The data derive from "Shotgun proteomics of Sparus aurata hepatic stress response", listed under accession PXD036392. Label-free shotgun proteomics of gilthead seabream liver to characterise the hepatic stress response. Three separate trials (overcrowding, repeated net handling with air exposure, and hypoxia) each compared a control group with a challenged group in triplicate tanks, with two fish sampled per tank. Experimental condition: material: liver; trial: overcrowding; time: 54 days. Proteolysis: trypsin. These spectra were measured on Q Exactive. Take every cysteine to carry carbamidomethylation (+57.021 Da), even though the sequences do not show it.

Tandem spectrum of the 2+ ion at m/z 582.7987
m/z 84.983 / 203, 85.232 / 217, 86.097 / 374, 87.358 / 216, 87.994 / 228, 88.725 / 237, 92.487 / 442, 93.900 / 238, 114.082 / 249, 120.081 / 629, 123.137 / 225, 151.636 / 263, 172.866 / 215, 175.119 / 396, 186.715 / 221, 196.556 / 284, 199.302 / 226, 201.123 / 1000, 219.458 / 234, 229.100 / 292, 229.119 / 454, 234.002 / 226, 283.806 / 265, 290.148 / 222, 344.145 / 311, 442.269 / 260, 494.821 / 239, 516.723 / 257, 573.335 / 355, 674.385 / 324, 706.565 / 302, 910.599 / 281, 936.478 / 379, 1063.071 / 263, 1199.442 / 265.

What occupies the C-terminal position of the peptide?
R (arginine).

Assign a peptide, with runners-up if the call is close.
1) VEDFTALVDR (confidence 0.99)

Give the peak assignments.
y(1) at 175.119; y(2) at 290.148; y(5) at 573.335; y(6) at 674.385; y(8) at 936.478; b(2) at 229.119; b(3) at 344.145; a(2) at 201.123; imm. L/I at 86.097; imm. F at 120.081

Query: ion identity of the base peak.
What appears at m/z 201.123 is a(2), namely the first 2 residues (VE), charge 1+, minus CO.